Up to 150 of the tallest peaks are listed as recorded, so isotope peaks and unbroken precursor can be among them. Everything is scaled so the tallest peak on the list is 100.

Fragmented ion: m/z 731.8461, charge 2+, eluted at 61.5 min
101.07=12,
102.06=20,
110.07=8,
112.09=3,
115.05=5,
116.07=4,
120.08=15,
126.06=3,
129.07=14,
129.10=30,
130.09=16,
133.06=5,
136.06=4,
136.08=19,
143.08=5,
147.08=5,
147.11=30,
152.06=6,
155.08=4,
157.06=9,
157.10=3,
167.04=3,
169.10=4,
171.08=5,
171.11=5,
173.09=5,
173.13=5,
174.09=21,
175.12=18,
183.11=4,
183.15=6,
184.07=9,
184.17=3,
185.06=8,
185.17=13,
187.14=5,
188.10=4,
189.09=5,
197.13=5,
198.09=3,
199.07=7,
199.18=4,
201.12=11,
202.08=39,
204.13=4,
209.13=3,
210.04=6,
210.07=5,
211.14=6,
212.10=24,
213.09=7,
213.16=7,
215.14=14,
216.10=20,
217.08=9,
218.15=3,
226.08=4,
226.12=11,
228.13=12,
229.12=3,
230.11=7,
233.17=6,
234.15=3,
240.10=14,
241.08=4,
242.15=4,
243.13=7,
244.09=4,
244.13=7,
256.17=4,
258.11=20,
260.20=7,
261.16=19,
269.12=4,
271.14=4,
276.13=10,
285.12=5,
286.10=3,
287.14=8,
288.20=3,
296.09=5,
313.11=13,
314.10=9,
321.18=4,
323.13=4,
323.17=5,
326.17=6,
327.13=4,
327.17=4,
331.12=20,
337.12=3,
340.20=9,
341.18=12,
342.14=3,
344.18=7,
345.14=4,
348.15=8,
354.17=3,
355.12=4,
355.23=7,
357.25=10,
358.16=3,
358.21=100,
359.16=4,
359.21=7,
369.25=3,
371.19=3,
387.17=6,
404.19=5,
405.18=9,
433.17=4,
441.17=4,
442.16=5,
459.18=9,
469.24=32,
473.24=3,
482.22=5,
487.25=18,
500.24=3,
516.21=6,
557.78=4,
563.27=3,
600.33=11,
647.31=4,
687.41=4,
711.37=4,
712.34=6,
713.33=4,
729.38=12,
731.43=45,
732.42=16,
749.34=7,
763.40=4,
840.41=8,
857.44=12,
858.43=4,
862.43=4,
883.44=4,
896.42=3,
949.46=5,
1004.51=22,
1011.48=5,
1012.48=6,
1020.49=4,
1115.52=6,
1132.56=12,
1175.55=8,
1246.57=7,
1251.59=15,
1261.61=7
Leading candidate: NSEQFQEIEPNK 99%
Formula: C62H95N17O24 | Calculated mass: 1461.6736 Da | Error: +2.8 ppm | Bonds covered: 10 of 11 | Source protein: Tyrosine-protein kinase receptor ver-3 (ver-3, Q21038) | Residues: 502-513 | Species: Caenorhabditis elegans | Residues the ladder does not order: N1-S2
Interpreted peaks: 101.07 -> Imm-Q, 102.06 -> Imm-E, 120.08 -> Imm-F, 129.10 -> y1-H2O, 130.09 -> y1-NH3, 147.11 -> y1, 174.09 -> a2, 184.07 -> b2-H2O, 185.06 -> b2-NH3, 189.09 -> int(SE-CO), 199.07 -> int(SE-H2O), 202.08 -> b2, 212.10 -> int(PN), 215.14 -> int(EI-CO), 217.08 -> int(SE), 230.11 -> int(EQ-CO), 240.10 -> int(EQ-H2O), 243.13 -> int(EI), 244.13 -> y2-NH3, 258.11 -> int(EQ), 261.16 -> y2, 276.13 -> int(QF), 313.11 -> b3-H2O, 314.10 -> b3-NH3, 327.13 -> int(SEQ-H2O), 331.12 -> b3, 340.20 -> y3-H2O, 341.18 -> y3-NH3, 345.14 -> int(SEQ), 358.21 -> y3, 359.21 -> y3 13C, 371.19 -> int(QEI), 387.17 -> int(EQF-H2O), 405.18 -> int(EQF), 441.17 -> b4-H2O, 442.16 -> b4-NH3, 459.18 -> b4, 469.24 -> y4-H2O, 487.25 -> y4, 500.24 -> int(QEIE), 557.78 -> y9-H2O^2, 600.33 -> y5, 711.37 -> y6-H2O, 729.38 -> y6, 840.41 -> y7-NH3, 857.44 -> y7, 1004.51 -> y8, 1132.56 -> y9, 1261.61 -> y10
Further peaks fit a co-eluting peptide: IVSGSASIADAESTR, charge 2, m/z 732.37; its peaks: 175.12 -> y1, 213.16 -> b2, 563.27 -> y5, 749.34 -> y7, 862.43 -> y8, 949.46 -> y9, 1251.59 -> y13

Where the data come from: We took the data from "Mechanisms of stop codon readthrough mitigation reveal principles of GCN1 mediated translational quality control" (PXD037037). Species in the dataset: Caenorhabditis elegans and Homo sapiens. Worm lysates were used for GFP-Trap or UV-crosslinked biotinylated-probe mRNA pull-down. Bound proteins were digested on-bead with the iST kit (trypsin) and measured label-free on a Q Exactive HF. Proteins were cut into peptides with trypsin. Spectra from Q Exactive HF, fragmentation method HCD.